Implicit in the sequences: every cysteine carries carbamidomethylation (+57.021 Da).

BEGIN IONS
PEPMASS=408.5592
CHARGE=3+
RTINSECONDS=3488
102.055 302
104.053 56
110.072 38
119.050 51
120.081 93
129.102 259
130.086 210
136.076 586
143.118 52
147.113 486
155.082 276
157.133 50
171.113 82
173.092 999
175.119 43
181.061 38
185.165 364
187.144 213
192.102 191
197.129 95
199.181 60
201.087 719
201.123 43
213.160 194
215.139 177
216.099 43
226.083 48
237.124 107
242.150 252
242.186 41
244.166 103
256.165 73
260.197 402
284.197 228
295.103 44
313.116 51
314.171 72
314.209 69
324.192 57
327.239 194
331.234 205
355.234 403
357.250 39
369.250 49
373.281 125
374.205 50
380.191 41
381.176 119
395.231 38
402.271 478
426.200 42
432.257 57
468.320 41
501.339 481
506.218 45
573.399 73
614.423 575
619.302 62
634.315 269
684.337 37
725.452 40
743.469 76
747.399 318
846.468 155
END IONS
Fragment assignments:
ion	m/z
y1 +K	147.113
y3 +RE	432.257
y5 +SD	634.315
y6 +I	747.399
y6 2+	374.205
y7 +V	846.468
y1-H2O	129.102
y1-NH3	130.086
a2	237.124
immonium E	102.055
immonium Y	136.076
Hits:
#1 YTLVISDREK (99%)
Elemental formula: C54H90N14O18
Mass error: +0.0 ppm
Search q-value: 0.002
Source protein: Large ribosomal subunit protein eL38 (DPMN_036254, A0A9D4RLS2)
Protein positions: 43-52
Precursor neutral mass: 1222.656 Da
Specificity: one end was not made by the enzyme

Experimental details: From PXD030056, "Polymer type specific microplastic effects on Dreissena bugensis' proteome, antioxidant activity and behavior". Source organism: Dreissena rostriformis bugensis. Experimental condition: material: digestive gland. Protein digestion was performed with trypsin. Mass spectrometer: Q Exactive HF-X.